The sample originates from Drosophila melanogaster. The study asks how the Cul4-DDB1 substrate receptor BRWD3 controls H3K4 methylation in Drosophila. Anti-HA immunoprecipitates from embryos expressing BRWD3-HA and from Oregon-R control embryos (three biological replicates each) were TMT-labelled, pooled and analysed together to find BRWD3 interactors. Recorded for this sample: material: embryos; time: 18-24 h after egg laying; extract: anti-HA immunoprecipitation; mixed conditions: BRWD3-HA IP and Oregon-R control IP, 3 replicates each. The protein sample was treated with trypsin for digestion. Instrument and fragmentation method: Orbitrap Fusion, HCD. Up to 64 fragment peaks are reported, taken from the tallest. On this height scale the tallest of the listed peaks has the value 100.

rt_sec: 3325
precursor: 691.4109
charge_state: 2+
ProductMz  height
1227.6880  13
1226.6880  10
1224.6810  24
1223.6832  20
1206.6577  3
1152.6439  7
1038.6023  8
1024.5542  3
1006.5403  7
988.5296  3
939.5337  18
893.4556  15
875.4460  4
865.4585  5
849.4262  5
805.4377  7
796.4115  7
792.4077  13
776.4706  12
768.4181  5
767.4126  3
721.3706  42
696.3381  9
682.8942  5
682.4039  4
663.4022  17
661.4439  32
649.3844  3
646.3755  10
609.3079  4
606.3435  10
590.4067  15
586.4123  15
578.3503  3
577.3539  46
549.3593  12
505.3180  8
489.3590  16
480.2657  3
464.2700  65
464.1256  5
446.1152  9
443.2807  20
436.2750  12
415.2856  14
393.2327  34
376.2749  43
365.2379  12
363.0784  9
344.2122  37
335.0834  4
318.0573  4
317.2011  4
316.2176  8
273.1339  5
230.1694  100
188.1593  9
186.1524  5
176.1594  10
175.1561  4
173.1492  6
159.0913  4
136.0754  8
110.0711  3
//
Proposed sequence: [TMT6plex]-NVYDATLK[TMT6plex]
Estimated confidence: 0.99
Also possible: nothing close
Mods: a TMT 6/10/11-plex tag on the N-terminus and a TMT 6/10/11-plex tag on K8 | Chemical formula: C57[13C]8H106N12[15N]2O18 | Share of listed intensity explained: 50% | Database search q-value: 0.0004 | Source protein: Phagocyte signaling-impaired protein (psidin, Q9VDQ7) | Location: 548-555 | Protein's organism: Drosophila melanogaster
Identified fragments: y1 376.27, y2 489.36, y3 590.41, y4 661.44, y5 776.47, y6 939.53, y7 1038.60, b1 344.21, b2 443.28, b3 606.34, b4 721.37, b5 792.41, b6 893.46, b7 1006.54, b6-H2O 875.45, b7-H2O 988.53, a1 316.22, a2 415.29, a3 578.35, a6 865.46, p-H2O++ 682.40, p-NH3++ 682.89, imm(Y) 136.08, tag ion 230.17